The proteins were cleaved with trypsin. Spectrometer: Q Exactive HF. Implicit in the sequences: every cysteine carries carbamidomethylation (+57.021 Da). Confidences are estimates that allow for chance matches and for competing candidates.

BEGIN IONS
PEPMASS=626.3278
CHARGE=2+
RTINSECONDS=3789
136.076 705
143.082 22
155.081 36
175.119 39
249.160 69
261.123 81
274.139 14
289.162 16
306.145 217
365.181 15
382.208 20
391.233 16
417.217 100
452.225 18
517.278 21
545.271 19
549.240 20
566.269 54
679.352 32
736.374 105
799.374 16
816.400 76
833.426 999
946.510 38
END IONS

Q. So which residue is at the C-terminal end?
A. That is arginine (R).

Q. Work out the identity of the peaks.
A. 175.119 (y1) | 289.162 (y2) | 452.225 (y3) | 566.269 (y4) | 679.352 (y5) | 736.374 (y6) | 833.426 (y7) | 417.217 (y7++) | 946.510 (y8) | 143.082 (b2) | 306.145 (b3) | 549.240 (y4-NH3) | 816.400 (y7-NH3) | 155.081 (internal PG) | 382.208 (internal PGIN) | 545.271 (internal PGINY) | 136.076 (immonium Y)

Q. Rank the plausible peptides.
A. AAYIPGINYNR
Probability: 99%

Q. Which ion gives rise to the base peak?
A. The ion y7 gives the peak at m/z 833.426; it corresponds to the last 7 residues (PGINYNR), charge 1+.

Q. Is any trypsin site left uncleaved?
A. It has none.

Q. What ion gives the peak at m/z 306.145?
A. m/z 306.145, ion b3, the first 3 residues (AAY), charge 1+.